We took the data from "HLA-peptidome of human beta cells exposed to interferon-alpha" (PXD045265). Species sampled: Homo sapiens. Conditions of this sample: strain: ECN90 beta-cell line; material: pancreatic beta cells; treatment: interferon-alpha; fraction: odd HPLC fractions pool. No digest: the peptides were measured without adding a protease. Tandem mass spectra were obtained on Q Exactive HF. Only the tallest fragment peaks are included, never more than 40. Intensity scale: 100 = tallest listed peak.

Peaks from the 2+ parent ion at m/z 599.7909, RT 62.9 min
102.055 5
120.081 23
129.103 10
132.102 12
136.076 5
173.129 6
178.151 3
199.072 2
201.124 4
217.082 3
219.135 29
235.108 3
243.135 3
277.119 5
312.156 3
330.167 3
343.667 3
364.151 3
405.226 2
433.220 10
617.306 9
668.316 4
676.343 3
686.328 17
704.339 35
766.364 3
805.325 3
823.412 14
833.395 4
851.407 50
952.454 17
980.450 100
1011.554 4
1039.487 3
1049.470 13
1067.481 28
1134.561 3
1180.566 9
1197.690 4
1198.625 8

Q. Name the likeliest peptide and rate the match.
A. REFPSSFESL
Reliability: very high

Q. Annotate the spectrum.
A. 102.055 [imm E]; 120.081 [imm F]; 132.102 [y1]; 199.072 [internal-ES-H2O]; 201.124 [y2-H2O]; 217.082 [internal-ES]; 219.135 [y2]; 235.108 [internal-SF]; 277.119 [internal-EF]; 330.167 [y3-H2O]; 343.667 [b6-H2O++]; 364.151 [internal-SFE]; 405.226 [a3]; 433.220 [b3]; 617.306 [b5]; 676.343 [a6]; 686.328 [b6-H2O]; 704.339 [b6]; 766.364 [y7]; 823.412 [a7]; 833.395 [b7-H2O]; 851.407 [b7]; 952.454 [a8]; 980.450 [b8]; 1039.487 [a9]; 1049.470 [b9-H2O]; 1067.481 [b9]

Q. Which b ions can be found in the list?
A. b3, b5, b6, b7, b8 and b9.